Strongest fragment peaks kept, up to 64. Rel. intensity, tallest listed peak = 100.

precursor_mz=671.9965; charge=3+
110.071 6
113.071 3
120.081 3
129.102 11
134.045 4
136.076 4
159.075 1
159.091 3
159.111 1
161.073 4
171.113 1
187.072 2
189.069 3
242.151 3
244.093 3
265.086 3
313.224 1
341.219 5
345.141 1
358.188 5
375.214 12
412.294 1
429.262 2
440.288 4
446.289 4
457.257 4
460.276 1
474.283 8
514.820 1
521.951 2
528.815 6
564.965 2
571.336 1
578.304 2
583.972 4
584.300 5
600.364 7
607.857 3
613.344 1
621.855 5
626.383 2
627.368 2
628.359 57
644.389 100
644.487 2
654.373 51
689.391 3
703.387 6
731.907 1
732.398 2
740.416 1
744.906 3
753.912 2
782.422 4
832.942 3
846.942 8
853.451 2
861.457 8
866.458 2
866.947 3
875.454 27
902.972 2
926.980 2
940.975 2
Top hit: FRRKAFLHWYTGEGMD, near certain
Modified residues: none; Molecular formula: C93H132N26O23S; Precursor mass error: -0.1 ppm; Share of listed intensity explained: 23%; Bond coverage: 9 of 15; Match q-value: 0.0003; Order not fixed by the main ion series: F1-R3, K4-H8
Peak assignments:
134.045 → y1
265.086 → y2
460.276 → b3
528.815 → b8²⁺
621.855 → b9²⁺
703.387 → b10²⁺
753.912 → b11²⁺
782.422 → b12²⁺
846.942 → b13²⁺
875.454 → b14²⁺
940.975 → b15²⁺
613.344 → b9-NH3²⁺
744.906 → b11-H2O²⁺
866.947 → b14-NH3²⁺
244.093 → internal GEG
345.141 → internal TGEG
584.300 → internal FLHW
110.071 → imm. H
120.081 → imm. F
136.076 → imm. Y
159.091 → imm. W

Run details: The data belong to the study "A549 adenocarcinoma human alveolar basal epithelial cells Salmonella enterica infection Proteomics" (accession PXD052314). Species in the dataset: Escherichia coli and Homo sapiens. A549 cells infected with Salmonella enterica; MAPP proteasome-peptide isolation, proteasome pull-down and whole-cell extract; trypsin digestion for shotgun; label-free LC-MS/MS on Orbitrap Exploris 480. Sample details: strain: A549; material: cells. Enzyme field: none; sample not digested. Data were collected with HCD fragmentation on Orbitrap Exploris 480.